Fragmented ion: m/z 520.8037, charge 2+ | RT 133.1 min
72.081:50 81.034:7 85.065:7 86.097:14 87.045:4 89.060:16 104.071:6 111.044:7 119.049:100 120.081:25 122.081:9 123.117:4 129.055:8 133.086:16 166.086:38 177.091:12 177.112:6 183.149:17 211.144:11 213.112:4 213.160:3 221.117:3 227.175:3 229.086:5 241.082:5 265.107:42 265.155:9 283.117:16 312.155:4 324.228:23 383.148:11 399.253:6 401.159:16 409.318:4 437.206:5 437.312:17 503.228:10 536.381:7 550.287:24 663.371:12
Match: [Gln->pyro-Glu]-QEVPIIIVF (0.99)
Monoisotopic mass: 1039.5954 Da
From protein: DNA-directed RNA polymerase II subunit RPB2 (POLR2B, P30876)
Measured neutral mass: 1039.593 Da
Peak annotations:
72.081 50 imm(V)
81.034 7 unknown
85.065 7 unknown
86.097 14 imm(L/I)
87.045 4 unknown
89.060 16 unknown
104.071 6 unknown
111.044 7 unknown
119.049 100 unknown
120.081 25 imm(F)
122.081 9 unknown
123.117 4 unknown
129.055 8 unknown
133.086 16 unknown
166.086 38 y1
177.091 12 unknown
177.112 6 unknown
183.149 17 unknown
211.144 11 unknown
213.112 4 unknown
213.160 3 unknown
221.117 3 unknown
227.175 3 unknown
229.086 5 unknown
241.082 5 b2
265.107 42 unknown
265.155 9 y2
283.117 16 unknown
312.155 4 a3
324.228 23 PII internal
383.148 11 unknown
399.253 6 unknown
401.159 16 unknown
409.318 4 unknown
437.206 5 b4
437.312 17 PIII internal
503.228 10 unknown
536.381 7 PIIIV internal
550.287 24 b5
663.371 12 b6

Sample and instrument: Sample species: Homo sapiens. Sample details: strain: HMy2.C1R transfected with HLA-B*40:02; material: B lymphoblastoid cells; extract: HLA class I-bound peptides (W6/32 immunoaffinity, acid elution). The peptides under study were measured in the absence of a protease digestion step. Note that the data were acquired on Q Exactive with HCD fragmentation.